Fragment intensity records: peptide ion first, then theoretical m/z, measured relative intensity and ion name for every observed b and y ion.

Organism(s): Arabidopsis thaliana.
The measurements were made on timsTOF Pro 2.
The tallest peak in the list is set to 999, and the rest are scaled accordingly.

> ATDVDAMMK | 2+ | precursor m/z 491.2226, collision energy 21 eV
288.119,999 <b3>
835.332,818 <b8>
409.194,772 <y3>
480.231,636 <y4>
809.353,620 <y7>
502.214,605 <b5>
694.326,538 <y6>
278.153,447 <y2>
910.401,439 <y8>
595.258,386 <y5>

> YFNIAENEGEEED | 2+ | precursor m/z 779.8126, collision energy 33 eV
738.346,999 <b6>
821.280,898 <y7>
521.173,838 <y4>
578.194,796 <y5>
1167.495,686 <b10>
609.303,652 <b5>
1021.359,601 <y9>
981.431,593 <b8>
1296.538,466 <b11>
425.182,457 <b3>
538.266,457 <b4>
950.322,262 <y8>

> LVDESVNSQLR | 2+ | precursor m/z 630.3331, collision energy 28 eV
617.337,999 <y5>
1085.547,837 <b10>
1047.506,817 <y9>
503.294,790 <y4>
716.405,641 <y6>
932.480,459 <y8>
803.437,425 <y7>
1146.575,250 <y10>

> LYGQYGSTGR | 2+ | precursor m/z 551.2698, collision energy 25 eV
825.385,999 <y8>
277.155,604 <b2>
420.220,524 <y4>
640.305,500 <y6>
768.363,360 <y7>
625.298,315 <b5>
477.242,115 <y5>
988.448,100 <y9>

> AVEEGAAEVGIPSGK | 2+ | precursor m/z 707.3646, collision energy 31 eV
388.219,999 <y4>
857.473,874 <y9>
558.325,758 <y6>
856.405,497 <b9>
657.393,478 <y7>
557.257,459 <b6>
985.531,459 <y11>
1114.574,439 <y12>
757.336,425 <b8>
501.303,410 <y5>
786.436,362 <y8>
628.294,343 <b7>
1243.616,323 <y13>
429.198,294 <b4>
486.219,241 <b5>
1026.510,232 <b11>
913.426,193 <b10>

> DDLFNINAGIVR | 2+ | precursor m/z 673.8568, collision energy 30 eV
629.373,999 <y6>
1003.568,864 <y9>
903.421,785 <b8>
742.457,769 <y7>
491.214,761 <b4>
344.145,658 <b3>
960.442,587 <b9>
444.293,500 <y4>
605.257,452 <b5>
856.500,389 <y8>
718.341,143 <b6>

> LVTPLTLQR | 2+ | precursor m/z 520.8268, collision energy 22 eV
727.446,999 <y6>
517.309,676 <y4>
303.178,652 <y2>
630.393,635 <y5>
828.494,464 <y7>
927.562,311 <y8>
416.262,259 <y3>
314.207,141 <b3>

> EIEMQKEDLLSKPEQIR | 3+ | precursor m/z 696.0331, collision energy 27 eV
631.276,999 <b5>
857.484,929 <y7>
372.177,798 <b3>
642.357,692 <y5>
770.452,237 <y6>
970.568,88 <y8>

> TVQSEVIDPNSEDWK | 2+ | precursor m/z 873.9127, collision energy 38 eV
416.214,999 <b4>
644.325,886 <b6>
875.389,789 <y7>
577.262,743 <y4>
545.257,691 <b5>
1202.569,661 <y10>
872.436,654 <b8>
1103.500,623 <y9>
329.182,608 <b3>
990.416,608 <y8>
1414.633,533 <b13>
757.409,496 <b7>
448.219,406 <y3>
1600.713,390 <b14>
1418.643,240 <y12>
664.294,233 <y5>

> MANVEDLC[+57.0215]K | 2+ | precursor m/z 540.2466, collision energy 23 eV
203.085,999 <b2>
535.254,882 <y4>
664.297,741 <y5>
877.408,617 <y7>
763.365,390 <y6>

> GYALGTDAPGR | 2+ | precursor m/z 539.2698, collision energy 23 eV
673.326,999 <y7>
292.129,543 <b3>
515.257,469 <y5>
616.305,416 <y6>
400.230,382 <y4>
786.410,369 <y8>
405.213,282 <b4>
857.448,257 <y9>
563.282,252 <b6>
221.092,244 <b2>
329.193,201 <y3>
678.309,148 <b7>
749.346,139 <b8>
462.235,92 <b5>

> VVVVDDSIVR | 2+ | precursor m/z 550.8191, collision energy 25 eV
298.213,999 <b3>
474.303,682 <y4>
902.494,533 <y8>
704.357,441 <y6>
1001.563,441 <y9>
397.281,375 <b4>
803.426,358 <y7>
827.451,346 <b8>
627.335,246 <b6>